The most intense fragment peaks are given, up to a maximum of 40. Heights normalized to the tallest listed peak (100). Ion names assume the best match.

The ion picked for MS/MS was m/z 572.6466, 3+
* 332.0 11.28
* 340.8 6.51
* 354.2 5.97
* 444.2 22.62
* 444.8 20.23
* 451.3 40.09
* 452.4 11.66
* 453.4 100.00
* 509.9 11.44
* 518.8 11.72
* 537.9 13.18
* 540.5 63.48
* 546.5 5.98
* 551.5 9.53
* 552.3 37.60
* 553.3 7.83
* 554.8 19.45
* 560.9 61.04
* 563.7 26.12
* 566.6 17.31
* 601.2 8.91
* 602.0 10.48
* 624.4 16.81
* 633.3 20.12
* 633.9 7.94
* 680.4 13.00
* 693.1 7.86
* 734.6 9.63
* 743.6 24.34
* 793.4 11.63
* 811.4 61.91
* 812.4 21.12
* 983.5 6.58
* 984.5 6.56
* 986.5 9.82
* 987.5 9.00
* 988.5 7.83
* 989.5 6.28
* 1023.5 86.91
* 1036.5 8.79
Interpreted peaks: y1 = 451.3, y2 = 552.3, y3 = 680.4, y5++ = 453.4, y10++ = 693.1, y11++ = 743.6, b8 = 811.4, b10 = 1036.5, b10++ = 518.8, b12++ = 633.3, y11-H2O++ = 734.6, b8-H2O = 793.4, b12-H2O++ = 624.4, y6++ or b10-H2O++ = 509.9, parent-H2O+++ = 566.6, y1 M+1 = 452.4, b8 M+1 = 812.4
Call: TETAAHSLPQQTK(tmtpro)
Est. probability: 0.99
Elemental formula: C67[13C]7H123N19[15N]2O25 | Mass error: +0.3 ppm | Backbone bonds with an ion: 6 of 12 | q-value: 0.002 | Protein: Centrosomal protein of 55 kDa (CEP55, Q53EZ4) | Location: 209-221 | Species: Homo sapiens | Measured neutral mass: 1714.918 Da

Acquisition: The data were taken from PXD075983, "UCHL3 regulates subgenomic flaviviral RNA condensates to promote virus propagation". The sample was prepared from Homo sapiens. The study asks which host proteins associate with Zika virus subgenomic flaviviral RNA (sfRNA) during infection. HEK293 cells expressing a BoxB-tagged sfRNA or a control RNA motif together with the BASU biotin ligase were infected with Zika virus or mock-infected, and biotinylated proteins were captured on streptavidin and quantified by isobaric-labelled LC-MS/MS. Experimental condition: strain: HEK293; material: streptavidin pulldown of cell lysate; extract: biotinylated proteins (BASU proximity labelling, streptavidin enrichment); mixed conditions: ZIKV sfRNA-BoxB or control RNA motif, Zika virus or mock infection. Digestion protease: trypsin. Instrument: Q Exactive HF (fragmentation by CID). Fragments were measured at unit resolution, so match them within 0.5 m/z.